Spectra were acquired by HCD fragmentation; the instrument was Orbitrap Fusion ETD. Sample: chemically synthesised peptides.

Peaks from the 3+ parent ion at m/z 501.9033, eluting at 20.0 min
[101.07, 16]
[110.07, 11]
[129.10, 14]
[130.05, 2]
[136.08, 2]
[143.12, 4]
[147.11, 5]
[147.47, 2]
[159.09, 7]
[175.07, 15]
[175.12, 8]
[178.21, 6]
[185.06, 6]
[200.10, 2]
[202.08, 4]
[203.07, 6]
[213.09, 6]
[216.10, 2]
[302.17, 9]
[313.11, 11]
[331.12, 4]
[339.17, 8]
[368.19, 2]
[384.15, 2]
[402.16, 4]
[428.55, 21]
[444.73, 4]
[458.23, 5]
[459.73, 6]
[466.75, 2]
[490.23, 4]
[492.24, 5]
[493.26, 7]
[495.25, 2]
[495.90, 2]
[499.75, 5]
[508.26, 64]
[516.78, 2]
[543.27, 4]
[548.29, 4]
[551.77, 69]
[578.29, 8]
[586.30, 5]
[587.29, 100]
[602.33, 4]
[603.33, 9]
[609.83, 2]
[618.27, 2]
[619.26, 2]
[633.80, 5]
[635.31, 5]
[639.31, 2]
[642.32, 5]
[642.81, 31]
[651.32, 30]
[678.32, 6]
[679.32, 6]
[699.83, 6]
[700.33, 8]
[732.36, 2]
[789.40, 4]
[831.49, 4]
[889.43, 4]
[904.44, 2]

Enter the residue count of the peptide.
Number of residues: 14.

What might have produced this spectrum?
DSQASPWEGGASRR, 0.99

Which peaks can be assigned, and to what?
imm(Q)	101.07
imm(W)	159.09
a2	175.07
y1	175.12
b2-18	185.06
int. QA	200.10
b2	203.07
int. SQ	216.10
y6^2+	302.17
b3-18	313.11
b3	331.12
b4-18	384.15
b4	402.16
y8^2+	459.73
precursor-18^3+	495.90
y9-17^2+	499.75
y9^2+	508.26
y10^2+	551.77
y11-18^2+	578.29
y6-17	586.30
y11^2+	587.29
y6	603.33
y12-18^2+	642.32
y12-17^2+	642.81
y12^2+	651.32

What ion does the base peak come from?
m/z 587.29 represents y11^2+, namely the last 11 residues (ASPWEGGASRR), charge 2+.

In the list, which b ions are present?
b2, b3 and b4.